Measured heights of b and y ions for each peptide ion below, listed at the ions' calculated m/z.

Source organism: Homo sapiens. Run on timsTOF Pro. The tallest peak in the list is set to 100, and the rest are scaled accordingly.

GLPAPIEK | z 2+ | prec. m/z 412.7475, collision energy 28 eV
'276.155','39' = y2
'389.239','20' = y3
'486.292','100' = y4
'557.329','65' = y5
'654.382','34' = y6

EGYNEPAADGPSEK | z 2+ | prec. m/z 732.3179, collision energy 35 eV
'350.135','75' = b3
'460.240','60' = y4
'464.178','100' = b4
'517.262','65' = y5
'632.289','73' = y6
'774.363','59' = y8
'871.416','57' = y9
'1000.458','69' = y10
'1114.501','30' = y11

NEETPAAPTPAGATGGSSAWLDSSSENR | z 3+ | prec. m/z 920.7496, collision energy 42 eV
'289.162','5' = y2
'373.135','45' = b3
'418.204','52' = y3
'474.183','75' = b4
'505.237','57' = y4
'547.249','60' = y9++
'592.269','50' = y5
'642.273','57' = b6
'679.301','38' = y6
'698.310','37' = y13++
'713.310','74' = b7
'794.328','66' = y7
'907.412','55' = y8
'911.411','41' = b9
'925.419','44' = y19++
'975.943','49' = y20++
'1024.469','100' = y21++
'1059.988','52' = y22++
'1093.491','60' = y9
'1095.506','57' = y23++
'1136.522','47' = b12
'1144.033','75' = y24++
'1164.528','5' = y10
'1194.557','52' = y25++
'1395.614','31' = y13
'1452.635','47' = y14
'1553.683','27' = y15

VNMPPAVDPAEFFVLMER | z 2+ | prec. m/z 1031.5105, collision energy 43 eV
'345.159','70' = b3
'442.212','70' = b4
'610.302','100' = b6
'647.354','56' = y5
'709.370','99' = b7
'921.450','36' = b9
'941.491','51' = y7
'1238.624','61' = y10
'1353.651','11' = y11
'1620.809','19' = y14

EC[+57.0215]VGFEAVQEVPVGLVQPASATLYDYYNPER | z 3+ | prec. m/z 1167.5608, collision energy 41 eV
'401.214','46' = y3
'515.257','75' = y4
'678.321','42' = y5
'722.281','61' = b6
'793.319','61' = b7
'830.386','100' = y14++
'841.384','53' = y6
'892.387','84' = b8
'894.415','64' = y15++
'943.950','69' = y16++
'956.411','52' = y7
'1020.445','26' = b9
'1029.002','68' = y18++
'1119.474','23' = y8
'1127.063','46' = y20++
'1149.488','50' = b10
'1176.597','57' = y21++
'1248.557','80' = b11
'1305.148','66' = y23++
'1333.606','74' = y10
'1404.643','35' = y11
'1444.678','60' = b13
'1501.699','64' = b14
'1659.765','67' = y14

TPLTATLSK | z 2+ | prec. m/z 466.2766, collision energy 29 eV
'199.108','3' = b2
'234.145','5' = y2
'312.192','9' = b3
'347.229','15' = y3
'413.239','5' = b4
'448.277','14' = y4
'484.277','13' = b5
'519.314','5' = y5
'585.324','6' = b6
'620.361','100' = y6
'698.408','3' = b7
'733.445','73' = y7
'785.440','2' = b8
'830.498','21' = y8

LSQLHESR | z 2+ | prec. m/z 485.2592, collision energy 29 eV
'391.194','84' = y3
'528.253','100' = y4
'641.337','97' = y5
'708.367','49' = b6
'769.395','58' = y6
'856.427','68' = y7

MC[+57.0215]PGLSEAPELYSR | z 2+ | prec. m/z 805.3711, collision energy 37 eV
'292.078','100' = b2
'446.153','61' = b4
'538.298','75' = y4
'559.237','64' = b5
'764.394','62' = y6
'775.311','67' = b7
'835.431','65' = y7
'846.348','22' = b8
'943.401','42' = b9
'964.473','51' = y8
'1051.505','40' = y9
'1072.444','33' = b10
'1164.589','15' = y10
'1318.664','45' = y12

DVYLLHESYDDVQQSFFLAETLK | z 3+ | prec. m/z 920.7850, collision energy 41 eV
'361.245','77' = y3
'378.166','68' = b3
'491.250','76' = b4
'528.292','48' = y9++
'560.769','7' = b9++
'561.324','58' = y5
'592.322','97' = y10++
'604.334','100' = b5
'656.351','53' = y11++
'674.408','63' = y6
'675.796','68' = b11++
'725.330','79' = b12++
'741.393','33' = b6
'763.398','27' = y13++
'789.360','59' = b13++
'821.477','47' = y7
'853.389','96' = b14++
'870.436','63' = b7
'896.905','61' = b15++
'902.444','63' = y15++
'957.468','65' = b8
'968.545','46' = y8
'970.439','42' = b16++
'1055.577','68' = y9
'1079.010','63' = y18++
'1120.531','42' = b9
'1135.552','41' = y19++
'1183.636','54' = y10
'1200.555','61' = b20++
'1235.558','45' = b10
'1311.694','53' = y11
'1350.585','73' = b11
'1449.653','27' = b12
'1577.712','52' = b13

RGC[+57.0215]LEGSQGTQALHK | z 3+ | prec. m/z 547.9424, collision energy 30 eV
'374.160','100' = b3
'468.293','41' = y4
'487.245','48' = b4
'596.352','42' = y5
'616.287','51' = b5
'673.309','49' = b6
'697.399','40' = y6
'743.359','33' = y14++
'754.421','37' = y7
'760.341','49' = b7
'882.479','35' = y8
'888.399','77' = b8
'945.421','37' = b9
'1046.468','18' = b10

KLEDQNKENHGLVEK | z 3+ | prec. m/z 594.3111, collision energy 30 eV
'276.155','48' = y2
'486.256','63' = b4
'488.308','59' = y4
'527.288','67' = y9++
'545.329','38' = y5
'618.802','51' = b10++
'648.339','100' = y11++
'703.855','57' = b12++
'705.852','67' = y12++
'770.374','95' = y13++
'826.916','74' = y14++
'856.452','17' = b7
'925.474','84' = y8
'985.495','32' = b8
'1099.538','24' = b9
'1410.697','34' = y12

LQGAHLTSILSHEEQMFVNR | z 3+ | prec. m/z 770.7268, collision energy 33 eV
'507.267','29' = b5
'535.299','82' = y4
'595.275','58' = y9++
'620.352','60' = b6
'638.791','77' = y10++
'666.339','45' = y5
'721.399','21' = b7
'758.891','81' = b14++
'794.398','68' = y6
'795.391','31' = y13++
'845.914','55' = y14++
'902.457','76' = y15++
'923.440','100' = y7
'970.986','87' = y16++
'1006.505','79' = y17++
'1034.599','54' = b10
'1035.015','71' = y18++
'1052.483','68' = y8
'1068.531','55' = b19++
'1121.631','54' = b11
'1189.542','24' = y9
'1258.690','6' = b12
'1276.574','59' = y10
'1389.658','22' = y11